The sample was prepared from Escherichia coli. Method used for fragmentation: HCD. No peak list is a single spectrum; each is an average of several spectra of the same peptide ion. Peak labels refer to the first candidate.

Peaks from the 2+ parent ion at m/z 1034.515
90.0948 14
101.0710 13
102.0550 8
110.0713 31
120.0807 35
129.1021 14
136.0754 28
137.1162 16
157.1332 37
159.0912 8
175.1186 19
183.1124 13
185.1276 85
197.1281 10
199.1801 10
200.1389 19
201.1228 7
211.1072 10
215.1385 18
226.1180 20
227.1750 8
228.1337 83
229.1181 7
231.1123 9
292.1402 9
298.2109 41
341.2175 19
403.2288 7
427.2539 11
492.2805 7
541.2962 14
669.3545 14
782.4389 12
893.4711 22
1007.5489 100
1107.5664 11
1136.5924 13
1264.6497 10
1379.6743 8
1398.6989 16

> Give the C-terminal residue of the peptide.
Arginine [R].

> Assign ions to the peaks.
[(541.2962, "y(4)"), (669.3545, "y(5)"), (782.4389, "y(6)"), (1007.5489, "y(8)"), (1136.5924, "y(9)"), (1264.6497, "y(10)"), (1379.6743, "y(11)"), (185.1276, "b(2)"), (298.2109, "b(3)"), (427.2539, "b(4)"), (893.4711, "y(7)-NH3"), (157.1332, "a(2)"), (199.1801, "int LL-CO"), (226.1180, "int PQ"), (227.1750, "int LL"), (101.0710, "Imm-Q"), (102.0550, "Imm-E"), (120.0807, "Imm-F")]

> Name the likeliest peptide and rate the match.
ALLEFDDQEPQLQNEIR[+10.0083] (0.99)

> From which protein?
Phosphoenolpyruvate synthase (ppsA, P23538), residues 526 to 542.

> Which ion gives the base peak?
The ion y(8) accounts for m/z 1007.5489: the last 8 residues (PQLQNEIR), charge 1+.

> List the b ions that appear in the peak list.
b2, b3 and b4.